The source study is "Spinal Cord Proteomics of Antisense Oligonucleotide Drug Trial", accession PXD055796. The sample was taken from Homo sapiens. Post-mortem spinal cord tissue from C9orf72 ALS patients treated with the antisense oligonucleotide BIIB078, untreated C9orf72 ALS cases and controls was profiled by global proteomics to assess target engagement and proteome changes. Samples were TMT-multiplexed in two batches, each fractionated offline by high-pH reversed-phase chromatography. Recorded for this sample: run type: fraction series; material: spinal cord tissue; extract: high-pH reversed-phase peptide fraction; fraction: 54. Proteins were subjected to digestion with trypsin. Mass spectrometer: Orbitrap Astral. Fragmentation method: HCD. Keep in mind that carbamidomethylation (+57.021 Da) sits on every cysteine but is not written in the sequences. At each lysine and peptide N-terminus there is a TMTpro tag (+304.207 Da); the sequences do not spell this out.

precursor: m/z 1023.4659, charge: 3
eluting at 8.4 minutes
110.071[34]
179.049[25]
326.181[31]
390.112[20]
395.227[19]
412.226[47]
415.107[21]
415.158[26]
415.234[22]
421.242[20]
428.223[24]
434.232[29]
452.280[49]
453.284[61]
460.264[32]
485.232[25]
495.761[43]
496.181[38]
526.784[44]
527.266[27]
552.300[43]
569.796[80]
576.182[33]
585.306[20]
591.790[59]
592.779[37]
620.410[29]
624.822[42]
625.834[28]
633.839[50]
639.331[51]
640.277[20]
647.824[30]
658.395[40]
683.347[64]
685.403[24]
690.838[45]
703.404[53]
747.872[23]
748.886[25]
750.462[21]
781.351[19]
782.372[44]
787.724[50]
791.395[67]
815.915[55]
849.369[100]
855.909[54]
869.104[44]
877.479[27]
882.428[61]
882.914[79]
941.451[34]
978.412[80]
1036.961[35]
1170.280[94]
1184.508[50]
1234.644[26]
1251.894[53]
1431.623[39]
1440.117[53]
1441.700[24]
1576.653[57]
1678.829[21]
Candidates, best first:
* FPHHDNELAQSEAYFENDCWVR - probable, 90%
Precursor mass error: -2.8 ppm; Explained intensity: 23%; Bonds covered: 7 of 21; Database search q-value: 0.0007; Protein's organism: Homo sapiens; Measured neutral mass: 3067.376 Da
Matched peaks: 110.071 [immonium H]; 412.226 [b4++]; 452.280 [b1]; 460.264 [y3]; 576.182 [int(NDCW)]; 647.824 [b8++]; 658.395 [a3]; 683.347 [b9++]; 782.372 [b11-NH3++]; 849.369 [y6]; 882.428 [b13-NH3++]; 978.412 [y7]